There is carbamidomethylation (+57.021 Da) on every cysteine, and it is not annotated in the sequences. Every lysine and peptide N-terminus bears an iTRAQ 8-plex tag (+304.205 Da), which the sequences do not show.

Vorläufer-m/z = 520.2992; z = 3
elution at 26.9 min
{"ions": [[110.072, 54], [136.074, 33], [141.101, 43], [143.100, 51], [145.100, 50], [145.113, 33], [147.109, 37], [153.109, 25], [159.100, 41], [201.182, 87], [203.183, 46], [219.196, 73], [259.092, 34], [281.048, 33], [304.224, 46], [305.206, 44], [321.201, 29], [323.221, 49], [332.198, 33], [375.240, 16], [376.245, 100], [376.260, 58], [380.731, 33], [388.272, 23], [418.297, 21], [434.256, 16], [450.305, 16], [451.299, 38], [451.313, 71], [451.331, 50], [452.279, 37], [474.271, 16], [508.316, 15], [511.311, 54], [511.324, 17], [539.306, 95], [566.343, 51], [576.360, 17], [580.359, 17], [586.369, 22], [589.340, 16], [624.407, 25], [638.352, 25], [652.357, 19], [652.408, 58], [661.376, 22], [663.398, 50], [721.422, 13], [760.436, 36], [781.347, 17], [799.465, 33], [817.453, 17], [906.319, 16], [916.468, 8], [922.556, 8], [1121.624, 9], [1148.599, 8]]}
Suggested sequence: AYLFPPDK [high]
Modifications: only the fixed ones
Chemical formula: C61[13C]14H115N15[15N]2O18
Backbone bonds with an ion: 7 of 7
Annotation: 376.25 -> b1; 539.31 -> b2; 451.31 -> y1; 652.41 -> b3; 566.34 -> y2; 663.40 -> y3; 760.44 -> y4; 380.73 -> y4++; 136.07 -> immonium Y; 332.20 -> y3++; 799.47 -> b4; 624.41 -> a3; 511.32 -> a2

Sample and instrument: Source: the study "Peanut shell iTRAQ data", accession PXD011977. Taxon: Arachis hypogaea. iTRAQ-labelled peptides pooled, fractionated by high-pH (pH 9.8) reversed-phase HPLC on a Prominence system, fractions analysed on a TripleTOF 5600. The sample: run type: fraction series; material: shell; extract: high-pH reversed-phase peptide fraction; itraq channels: mixed treatment conditions. The proteins were cleaved with trypsin. The instrument was TripleTOF 5600.